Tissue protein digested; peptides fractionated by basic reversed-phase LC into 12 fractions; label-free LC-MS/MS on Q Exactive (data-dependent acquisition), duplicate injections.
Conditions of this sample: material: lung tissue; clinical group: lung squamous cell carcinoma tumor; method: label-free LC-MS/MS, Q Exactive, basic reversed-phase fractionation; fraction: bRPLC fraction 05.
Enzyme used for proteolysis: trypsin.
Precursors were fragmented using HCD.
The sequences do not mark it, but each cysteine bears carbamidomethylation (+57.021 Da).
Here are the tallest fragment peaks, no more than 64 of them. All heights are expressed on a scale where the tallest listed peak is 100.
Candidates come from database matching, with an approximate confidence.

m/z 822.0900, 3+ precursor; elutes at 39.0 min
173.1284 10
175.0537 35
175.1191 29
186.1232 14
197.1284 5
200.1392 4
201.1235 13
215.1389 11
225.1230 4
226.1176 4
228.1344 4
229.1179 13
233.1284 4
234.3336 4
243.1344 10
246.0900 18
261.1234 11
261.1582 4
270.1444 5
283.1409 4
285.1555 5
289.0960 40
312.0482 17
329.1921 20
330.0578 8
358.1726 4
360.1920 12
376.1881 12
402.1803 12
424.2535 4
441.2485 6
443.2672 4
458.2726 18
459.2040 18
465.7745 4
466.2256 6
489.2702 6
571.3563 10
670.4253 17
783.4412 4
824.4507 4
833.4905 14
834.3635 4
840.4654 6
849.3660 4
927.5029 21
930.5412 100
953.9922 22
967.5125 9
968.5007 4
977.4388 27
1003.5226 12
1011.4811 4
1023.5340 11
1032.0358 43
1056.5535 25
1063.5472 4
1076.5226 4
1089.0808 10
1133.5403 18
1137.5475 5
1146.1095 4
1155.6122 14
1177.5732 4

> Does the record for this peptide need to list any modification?
Yes, the peptide bears carbamylation on the N-terminus.

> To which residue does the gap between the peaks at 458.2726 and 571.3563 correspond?
Gap: 113.0837 | Match: leucine or isoleucine (L/I) | Residue mass: 113.0841

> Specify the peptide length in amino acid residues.
Length: 22 residues.

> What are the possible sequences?
[Carbamyl]-MNLGVGAYRDDNGKPYVLPSVR
Confidence in the match: high

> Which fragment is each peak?
y8 at 930.5412, y19++ at 1032.0358, b2 at 289.0960, b1 at 175.0537, y1 at 175.1191, y17++ at 953.9922, y4 at 458.2726, b4 at 459.2040, y6 at 670.4253, y7 at 833.4905, int. GK at 186.1232, b3 at 402.1803, int. PYV at 360.1920, y18++ at 1003.5226, int. PY at 261.1234, y19-NH3++ at 1023.5340, y5 at 571.3563, y4-NH3 at 441.2485, int. NLG at 285.1555, int. PY-CO at 233.1284, y8++ at 465.7745, int. NL-CO at 200.1392, int. NL at 228.1344

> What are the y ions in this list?
y1, y4, y5, y6, y7, y8, y17, y18 and y19.

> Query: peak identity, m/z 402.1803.
The signal at m/z 402.1803 corresponds to b3, namely the first 3 residues (MNL), charge 1+.

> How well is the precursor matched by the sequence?
Theory gives m/z 822.0849; the error is then +6.2 ppm.

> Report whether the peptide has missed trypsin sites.
It contains 1, located after R9.